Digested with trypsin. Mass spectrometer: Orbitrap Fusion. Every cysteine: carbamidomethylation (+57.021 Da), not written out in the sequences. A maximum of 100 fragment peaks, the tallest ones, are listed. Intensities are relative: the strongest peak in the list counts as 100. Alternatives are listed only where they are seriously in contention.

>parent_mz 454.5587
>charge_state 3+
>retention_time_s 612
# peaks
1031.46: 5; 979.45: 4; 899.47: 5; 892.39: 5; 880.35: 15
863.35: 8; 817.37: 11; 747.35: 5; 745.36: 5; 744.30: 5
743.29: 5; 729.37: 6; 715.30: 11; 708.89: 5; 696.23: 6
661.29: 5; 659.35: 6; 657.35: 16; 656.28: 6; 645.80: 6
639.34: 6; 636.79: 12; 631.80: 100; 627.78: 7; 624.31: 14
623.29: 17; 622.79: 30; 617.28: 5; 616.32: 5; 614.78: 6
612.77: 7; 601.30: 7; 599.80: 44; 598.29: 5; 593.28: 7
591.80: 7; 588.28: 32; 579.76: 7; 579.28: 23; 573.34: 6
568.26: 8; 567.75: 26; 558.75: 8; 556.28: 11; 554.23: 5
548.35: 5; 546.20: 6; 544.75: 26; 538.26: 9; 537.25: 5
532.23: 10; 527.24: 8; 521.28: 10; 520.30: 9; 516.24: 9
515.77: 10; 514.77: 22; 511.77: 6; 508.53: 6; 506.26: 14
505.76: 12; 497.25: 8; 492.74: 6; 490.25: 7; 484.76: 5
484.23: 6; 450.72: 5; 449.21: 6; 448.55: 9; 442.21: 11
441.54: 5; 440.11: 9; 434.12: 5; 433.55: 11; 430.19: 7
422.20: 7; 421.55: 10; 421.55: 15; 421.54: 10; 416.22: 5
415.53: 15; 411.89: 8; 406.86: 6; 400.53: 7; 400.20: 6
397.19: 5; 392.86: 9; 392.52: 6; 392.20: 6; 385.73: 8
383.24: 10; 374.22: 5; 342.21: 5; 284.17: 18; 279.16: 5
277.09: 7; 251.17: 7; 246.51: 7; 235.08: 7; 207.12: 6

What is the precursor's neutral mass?
1360.654 Da [(m/z − 1.00728) × 3].

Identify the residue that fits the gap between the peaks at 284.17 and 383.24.
A gap of 99.07 fits valine (V), residue mass 99.07.

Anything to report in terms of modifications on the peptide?
Yes, the peptide carries oxidation on M3.

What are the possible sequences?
{"VSM[Oxidation]EEIHHVHK": "99%"}

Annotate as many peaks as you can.
  284.17 y2 +HK
  383.24 y3 +V
  520.30 y4 +H
  657.35 y5 +H
  385.73 y6 2+ +I
  899.47 y7 +E
  514.77 y8 2+ +E
  588.28 y9 2+ +M[Oxidation]
  392.52 y9 3+
  631.80 y10 2+ +S
  421.54 y10 3+
  505.76 y8-H2O 2+
  506.26 y8-NH3 2+
  579.28 y9-H2O 2+
  579.76 y9-NH3 2+
  599.80 y10-CH4SO 2+
  622.79 y10-H2O 2+
  623.29 y10-NH3 2+
  448.55 precursor-H2O 3+